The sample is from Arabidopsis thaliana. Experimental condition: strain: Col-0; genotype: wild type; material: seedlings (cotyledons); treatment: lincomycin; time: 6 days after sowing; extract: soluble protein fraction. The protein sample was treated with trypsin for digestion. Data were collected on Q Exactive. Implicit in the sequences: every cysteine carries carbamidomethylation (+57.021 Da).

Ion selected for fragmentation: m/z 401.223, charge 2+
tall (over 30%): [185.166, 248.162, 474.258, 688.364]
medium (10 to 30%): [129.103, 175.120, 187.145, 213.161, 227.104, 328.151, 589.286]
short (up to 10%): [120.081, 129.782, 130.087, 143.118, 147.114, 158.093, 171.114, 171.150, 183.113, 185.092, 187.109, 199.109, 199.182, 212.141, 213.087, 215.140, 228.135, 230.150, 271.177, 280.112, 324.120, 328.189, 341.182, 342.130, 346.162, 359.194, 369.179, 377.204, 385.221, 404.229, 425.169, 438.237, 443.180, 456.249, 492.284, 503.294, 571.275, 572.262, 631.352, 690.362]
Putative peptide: IVDPETK 99%
Mods: none; Molecular formula: C35H60N8O13; Theoretical neutral mass: 800.4280 Da; Intensity explained: 74%; Cleavages seen: 5 of 6; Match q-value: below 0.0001; Precursor neutral mass: 800.431 Da; Order not fixed by the main ion series: I1-V2
Ion assignments:
| m/z | ion |
|---|---|
| 474.26 | y4 |
| 185.17 | a2 |
| 248.16 | y2 |
| 589.29 | y5 |
| 227.10 | int(PE) |
| 328.15 | int(PET) |
| 129.10 | y1-H2O |
| 213.16 | b2 |
| 359.19 | y3-H2O |
| 456.25 | y4-H2O |
| 147.11 | y1 |
| 230.15 | y2-H2O |
| 342.13 | int(DPE) |
| 377.20 | y3 |
| 213.09 | int(DP) |
| 443.18 | int(DPET) |
| 199.11 | int(PE-CO) |
| 571.28 | y5-H2O |
| 324.12 | int(DPE-H2O) |
| 185.09 | int(DP-CO) |
| 328.19 | b3 |
| 130.09 | y1-NH3 |
| 572.26 | y5-NH3 |